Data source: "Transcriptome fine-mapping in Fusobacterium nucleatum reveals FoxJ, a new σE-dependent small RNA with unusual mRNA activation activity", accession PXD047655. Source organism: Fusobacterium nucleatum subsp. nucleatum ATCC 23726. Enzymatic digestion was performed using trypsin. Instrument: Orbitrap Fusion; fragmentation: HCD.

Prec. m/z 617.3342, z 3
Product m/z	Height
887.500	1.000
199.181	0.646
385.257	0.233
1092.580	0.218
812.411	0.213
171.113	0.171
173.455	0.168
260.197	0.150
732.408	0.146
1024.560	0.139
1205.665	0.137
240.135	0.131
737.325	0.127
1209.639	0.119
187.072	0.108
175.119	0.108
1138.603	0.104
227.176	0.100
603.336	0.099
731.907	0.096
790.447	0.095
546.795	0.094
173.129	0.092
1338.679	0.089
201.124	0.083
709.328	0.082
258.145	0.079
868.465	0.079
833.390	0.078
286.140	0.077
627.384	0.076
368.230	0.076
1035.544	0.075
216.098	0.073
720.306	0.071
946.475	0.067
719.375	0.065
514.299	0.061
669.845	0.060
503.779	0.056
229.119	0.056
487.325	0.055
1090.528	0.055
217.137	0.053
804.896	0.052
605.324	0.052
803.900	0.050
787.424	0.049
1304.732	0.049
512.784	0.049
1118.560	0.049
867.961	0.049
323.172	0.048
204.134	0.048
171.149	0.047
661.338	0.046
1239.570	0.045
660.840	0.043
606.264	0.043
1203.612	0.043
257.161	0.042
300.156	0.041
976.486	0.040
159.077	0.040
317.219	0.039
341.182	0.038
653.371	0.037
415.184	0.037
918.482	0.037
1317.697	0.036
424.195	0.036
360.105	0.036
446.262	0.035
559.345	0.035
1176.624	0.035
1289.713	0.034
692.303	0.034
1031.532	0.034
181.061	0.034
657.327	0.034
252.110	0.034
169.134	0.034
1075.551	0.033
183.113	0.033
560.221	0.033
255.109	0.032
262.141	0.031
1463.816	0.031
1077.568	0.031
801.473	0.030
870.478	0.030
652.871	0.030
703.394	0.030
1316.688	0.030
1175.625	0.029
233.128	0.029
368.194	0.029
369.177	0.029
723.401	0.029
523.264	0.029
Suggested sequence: LIGEVEANHPYLEPIR (99%)
Modifications: none; Monoisotopic mass: 1848.9734 Da; Share of listed intensity explained: 50%; Bond coverage: 12 of 15; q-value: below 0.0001; Source protein: DUF2194 domain-containing protein (HMPREF0397_0704, D5RBW9); Species: Fusobacterium nucleatum; Order taken from the database: G3-E4, P14-I15
Matched peaks: 159.077 internal GE-CO, 171.113 internal IG, 175.119 y1, 187.072 internal GE, 199.181 a2, 227.176 b2, 229.119 internal EV, 252.110 internal NH, 286.140 internal GEV, 300.156 internal IGE, 368.230 y3-NH3, 385.257 y3, 415.184 internal GEVE, 503.779 y8-H2O^2, 512.784 y8^2, 514.299 y4, 605.324 y10^2, 627.384 y5, 660.840 y11-H2O^2, 661.338 y11-NH3^2, 669.845 y11^2, 719.375 y12^2, 790.447 y6, 803.900 y14-NH3^2, 812.411 y14^2, 870.478 y7-NH3, 887.500 y7, 1024.560 y8, 1138.603 y9, 1209.639 y10, 1338.679 y11
Further peaks fit a co-eluting peptide: LSDDEIIEIGK, 2+, precursor 616.33. Ions: 201.124 b2, 204.134 y2, 317.219 y3, 446.262 y4, 559.345 y5, 560.221 b5, 801.473 y7, 1031.532 y9, 1118.560 y10